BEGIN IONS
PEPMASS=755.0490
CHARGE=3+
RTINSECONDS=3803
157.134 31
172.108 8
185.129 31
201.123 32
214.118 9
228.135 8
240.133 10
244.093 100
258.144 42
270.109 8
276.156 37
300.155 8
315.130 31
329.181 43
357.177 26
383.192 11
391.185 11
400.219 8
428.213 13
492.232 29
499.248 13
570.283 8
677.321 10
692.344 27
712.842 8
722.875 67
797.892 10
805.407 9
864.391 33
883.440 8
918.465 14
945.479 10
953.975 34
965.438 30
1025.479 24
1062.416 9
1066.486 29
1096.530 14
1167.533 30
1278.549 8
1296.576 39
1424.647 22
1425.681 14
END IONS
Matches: {"AGDIAAAVGLKETTTGDSLTDEK": "firm"}
Modifications: none | Bond coverage: 17 of 22 | Observed mass: 2262.125 Da | Cleavage: one end was not made by the enzyme | Order not shown by the fragments: G2-D3, G9-L10, G16-D17, S18-L19, E22-K23
Explained peaks: 157.134 [internal IA-CO], 185.129 [internal IA], 201.123 [internal SL], 214.118 [internal AAA], 228.135 [internal AVG], 244.093 [b3], 258.144 [y2-H2O], 276.156 [y2], 300.155 [internal DIA], 329.181 [a4], 357.177 [b4], 391.185 [y3], 400.219 [a5], 428.213 [b5], 492.232 [y4], 499.248 [b6], 570.283 [b7], 692.344 [y6], 712.842 [y13(2+)], 797.892 [y15(2+)], 864.391 [y8], 918.465 [y18(2+)], 945.479 [y19-NH3(2+)], 953.975 [y19(2+)], 965.438 [y9], 1066.486 [y10], 1096.530 [y22(2+)], 1167.533 [y11], 1278.549 [y12-H2O], 1296.576 [y12]

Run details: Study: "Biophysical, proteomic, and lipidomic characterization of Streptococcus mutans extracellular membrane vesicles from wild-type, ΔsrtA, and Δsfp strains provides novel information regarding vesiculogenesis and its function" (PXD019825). The material is from Streptococcus mutans serotype C. Sample details: material: cytoplasmic membrane; medium: Terleckyj defined medium; genotype: srtA deletion. The protease used was trypsin. MS/MS acquired on Q Exactive HF.